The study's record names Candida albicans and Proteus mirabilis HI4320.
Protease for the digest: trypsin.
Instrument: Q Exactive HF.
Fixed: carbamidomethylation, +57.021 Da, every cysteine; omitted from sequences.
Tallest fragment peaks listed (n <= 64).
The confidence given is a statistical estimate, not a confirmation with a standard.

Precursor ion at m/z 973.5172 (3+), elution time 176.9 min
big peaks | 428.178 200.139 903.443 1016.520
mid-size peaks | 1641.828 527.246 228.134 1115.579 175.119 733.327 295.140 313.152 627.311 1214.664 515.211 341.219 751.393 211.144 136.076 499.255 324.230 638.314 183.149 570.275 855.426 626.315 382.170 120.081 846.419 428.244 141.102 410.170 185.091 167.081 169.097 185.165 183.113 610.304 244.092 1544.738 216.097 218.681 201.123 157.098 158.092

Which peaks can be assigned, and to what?
175.119,y1 +R
570.275,y4 +YMT
733.327,y5 +Y
846.419,y6 +L
903.443,y7 +G
1016.520,y8 +L
1115.579,y9 +V
1214.664,y10 +V
1641.828,y14
228.134,b2 +NI
341.219,b3 +L
428.244,b4 +S
855.426,b9
158.092,y1-NH3
200.139,a2
141.102,int. PA-CO
157.098,int. SP-CO
167.081,int. SP-H2O
169.097,int. PA
183.113,int. LS-H2O
183.149,int. PI-CO
185.091,int. SP
201.123,int. LS
211.144,int. PI
216.097,int. SQ
244.092,int. QD
295.140,int. PSQ-H2O
313.152,int. PSQ
324.230,int. PII
428.178,int. PSQD
527.246,int. PSQDV
626.315,int. PSQDVV
136.076,imm Y

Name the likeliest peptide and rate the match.
NILSPASGDPIIVPSQDVVLGLYYMTR (very high)